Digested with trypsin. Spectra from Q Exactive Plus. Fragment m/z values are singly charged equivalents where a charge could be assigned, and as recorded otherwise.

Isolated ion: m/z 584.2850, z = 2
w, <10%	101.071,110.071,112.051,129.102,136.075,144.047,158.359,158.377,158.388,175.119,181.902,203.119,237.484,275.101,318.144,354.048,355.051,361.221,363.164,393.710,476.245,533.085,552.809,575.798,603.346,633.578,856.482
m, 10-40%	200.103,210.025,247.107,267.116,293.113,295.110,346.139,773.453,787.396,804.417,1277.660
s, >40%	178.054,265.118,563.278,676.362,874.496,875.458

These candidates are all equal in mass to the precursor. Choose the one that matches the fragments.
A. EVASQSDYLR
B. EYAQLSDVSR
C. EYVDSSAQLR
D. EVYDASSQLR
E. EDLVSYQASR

B. Totals of matched b and y ions: 1 for A, 8 for B, 3 for C, 1 for D and 1 for E.

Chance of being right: 99%
Explained peaks: y1 175.119, y3 361.221, y4 476.245, y5 563.278, y6 676.362, y7 804.417, y8 875.458, b2 293.113, y7-17 787.396, y7-18(2+) 393.710, b2-18 275.101, b3-18 346.139, a2 265.118, int. AQ 200.103, int. YAQ 363.164, Imm-Q 101.071, Imm-Y 136.075